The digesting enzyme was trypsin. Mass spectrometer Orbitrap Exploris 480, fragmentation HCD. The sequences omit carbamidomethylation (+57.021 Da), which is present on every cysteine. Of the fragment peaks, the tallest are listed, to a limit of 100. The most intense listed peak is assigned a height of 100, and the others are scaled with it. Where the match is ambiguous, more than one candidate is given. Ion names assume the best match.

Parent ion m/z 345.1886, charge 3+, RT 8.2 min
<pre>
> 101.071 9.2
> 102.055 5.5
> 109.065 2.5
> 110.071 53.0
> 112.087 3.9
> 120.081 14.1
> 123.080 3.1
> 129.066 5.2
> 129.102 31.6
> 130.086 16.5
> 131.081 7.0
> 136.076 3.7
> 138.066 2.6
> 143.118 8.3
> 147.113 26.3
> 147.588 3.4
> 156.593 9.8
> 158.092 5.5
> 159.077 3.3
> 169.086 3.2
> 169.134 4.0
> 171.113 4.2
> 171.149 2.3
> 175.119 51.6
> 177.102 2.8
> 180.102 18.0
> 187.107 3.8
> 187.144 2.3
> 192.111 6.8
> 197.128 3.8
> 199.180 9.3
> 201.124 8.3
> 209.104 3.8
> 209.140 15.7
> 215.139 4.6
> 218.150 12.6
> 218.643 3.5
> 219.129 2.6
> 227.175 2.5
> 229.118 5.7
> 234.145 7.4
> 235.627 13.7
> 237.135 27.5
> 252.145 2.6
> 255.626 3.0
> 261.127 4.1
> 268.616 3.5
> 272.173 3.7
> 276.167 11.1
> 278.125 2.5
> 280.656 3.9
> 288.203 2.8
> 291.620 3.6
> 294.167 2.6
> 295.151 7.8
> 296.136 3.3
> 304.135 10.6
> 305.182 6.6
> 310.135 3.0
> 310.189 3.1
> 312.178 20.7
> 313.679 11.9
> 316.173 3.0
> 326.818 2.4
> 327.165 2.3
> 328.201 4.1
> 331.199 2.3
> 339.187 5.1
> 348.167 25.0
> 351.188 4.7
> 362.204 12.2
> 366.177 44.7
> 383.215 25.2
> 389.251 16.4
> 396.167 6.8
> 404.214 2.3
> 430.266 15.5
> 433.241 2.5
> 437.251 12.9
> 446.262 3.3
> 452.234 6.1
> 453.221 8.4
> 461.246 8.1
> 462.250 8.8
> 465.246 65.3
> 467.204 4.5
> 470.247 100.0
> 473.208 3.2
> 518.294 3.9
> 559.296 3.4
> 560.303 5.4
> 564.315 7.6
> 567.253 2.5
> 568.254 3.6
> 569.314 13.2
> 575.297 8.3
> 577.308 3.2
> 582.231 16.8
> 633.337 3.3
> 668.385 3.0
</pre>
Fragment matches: immonium E 102.055, immonium H 110.071, immonium R-NH3 112.087, internal-SA-CO 131.081, y2++ 156.593, y1-NH3 158.092, internal-SA 159.077, y1 175.119, internal-VS 187.107, y3++ 192.111, internal-VE-CO 201.124, internal-AH 209.104, a2 209.140, internal-VE 229.118, y4++ 235.627, b2 237.135, internal-SAH-H2O 278.125, y2-H2O 294.167, y2-NH3 295.151, internal-SAH 296.136, y2 312.178, precursor-H2O+++ 339.187, b3-H2O 348.167, b3 366.177, y3 383.215, a4 437.251, y4-H2O 452.234, y4-NH3 453.221, b4 465.246, y4 470.247, b5 564.315, y5 569.314, b6-H2O 633.337, y6 668.385
Sequence: HVEVVSAHR [very high, 99%]
Modified residues: none
Calculated monoisotopic mass: 1032.5465 Da
Precursor error: -2.4 ppm
Explained intensity: 57%
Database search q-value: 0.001
Observed mass: 1032.544 Da
Cleavage: one end was not made by the enzyme
Order not shown by the fragments: H1-V2